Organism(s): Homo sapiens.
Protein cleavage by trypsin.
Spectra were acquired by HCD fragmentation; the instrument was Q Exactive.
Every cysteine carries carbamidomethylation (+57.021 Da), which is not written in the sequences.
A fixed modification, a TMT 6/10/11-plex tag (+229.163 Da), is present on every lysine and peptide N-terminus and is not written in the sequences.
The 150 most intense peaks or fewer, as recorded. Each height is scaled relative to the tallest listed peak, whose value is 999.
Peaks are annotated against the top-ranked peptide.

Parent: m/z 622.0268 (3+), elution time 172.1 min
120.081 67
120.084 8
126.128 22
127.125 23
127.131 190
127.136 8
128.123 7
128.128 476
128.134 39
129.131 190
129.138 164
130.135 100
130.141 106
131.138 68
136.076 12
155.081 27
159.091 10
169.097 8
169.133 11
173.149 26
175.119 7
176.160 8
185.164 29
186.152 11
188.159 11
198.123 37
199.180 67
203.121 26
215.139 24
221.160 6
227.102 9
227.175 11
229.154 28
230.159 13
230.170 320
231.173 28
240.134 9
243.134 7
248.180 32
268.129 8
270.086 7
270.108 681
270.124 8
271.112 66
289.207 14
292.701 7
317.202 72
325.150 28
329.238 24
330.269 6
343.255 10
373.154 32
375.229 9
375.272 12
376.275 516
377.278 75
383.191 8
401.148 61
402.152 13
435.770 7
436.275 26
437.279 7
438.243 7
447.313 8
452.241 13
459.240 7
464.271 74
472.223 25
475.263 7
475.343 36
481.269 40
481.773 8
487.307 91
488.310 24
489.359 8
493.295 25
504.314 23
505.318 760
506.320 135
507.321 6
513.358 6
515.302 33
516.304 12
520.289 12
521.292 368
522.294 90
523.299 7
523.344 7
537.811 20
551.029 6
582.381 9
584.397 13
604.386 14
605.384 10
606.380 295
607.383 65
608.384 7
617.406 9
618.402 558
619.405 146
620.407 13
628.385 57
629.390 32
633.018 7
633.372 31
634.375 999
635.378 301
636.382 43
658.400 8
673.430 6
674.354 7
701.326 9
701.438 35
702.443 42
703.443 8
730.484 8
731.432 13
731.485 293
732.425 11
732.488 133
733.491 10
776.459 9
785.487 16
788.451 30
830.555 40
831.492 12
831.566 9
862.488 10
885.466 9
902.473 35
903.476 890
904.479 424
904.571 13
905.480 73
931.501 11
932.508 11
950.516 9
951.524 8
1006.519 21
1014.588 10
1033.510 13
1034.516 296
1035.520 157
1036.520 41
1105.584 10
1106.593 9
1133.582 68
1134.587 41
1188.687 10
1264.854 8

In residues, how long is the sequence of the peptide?
13 residues.

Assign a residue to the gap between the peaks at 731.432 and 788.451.
Gap: 57.019 | Match: glycine (G) | Residue mass: 57.021

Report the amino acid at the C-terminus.
K, that is, lysine.

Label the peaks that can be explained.
376.275: y1
505.318: y2
618.402: y3
731.485: y4
830.555: y5
317.202: b1
464.271: b2
521.292: b3
634.375: b4
731.432: b5
788.451: b6
903.476: b7
1034.516: b8
1133.582: b9
487.307: y2-H2O
885.466: b7-H2O
289.207: a1
436.275: a2
493.295: a3
606.380: a4
1006.519: a8
1105.584: a9
155.081: int. PG
199.180: int. LL-CO
215.139: int. LE-CO
227.175: int. LL
243.134: int. LE
270.108: int. PGD
383.191: int. LPGD
401.148: int. PGDM
120.081: imm(F)
230.170: whole tag
126.128: tag reporter
127.125: tag reporter
127.131: tag reporter
127.136: tag reporter
128.123: tag reporter
128.128: tag reporter
128.134: tag reporter
129.131: tag reporter
129.138: tag reporter
130.135: tag reporter
130.141: tag reporter
131.138: tag reporter
231.173: whole tag iso1
271.112: int. PGD iso1
377.278: y1 iso1
402.152: int. PGDM iso1
437.279: a2 iso1
488.310: y2-H2O iso1
506.320: y2 iso1
507.321: y2 iso2
522.294: b3 iso1
523.299: b3 iso2
607.383: a4 iso1
608.384: a4 iso2
619.405: y3 iso1
620.407: y3 iso2
635.378: b4 iso1
636.382: b4 iso2
732.488: y4 iso1
733.491: y4 iso2
831.566: y5 iso1
904.479: b7 iso1
905.480: b7 iso2
1035.520: b8 iso1
1036.520: b8 iso2
1106.593: a9 iso1
1134.587: b9 iso1

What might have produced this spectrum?
SFGLPGDMVLLEK, probability 0.99
Likely interfering peptide: DGIIFSSLVPEVK, charge 3, m/z 621.37; its peaks: y2 475.343, b3 515.302, y3 604.386, b4 628.385, y4 701.438, b6 862.488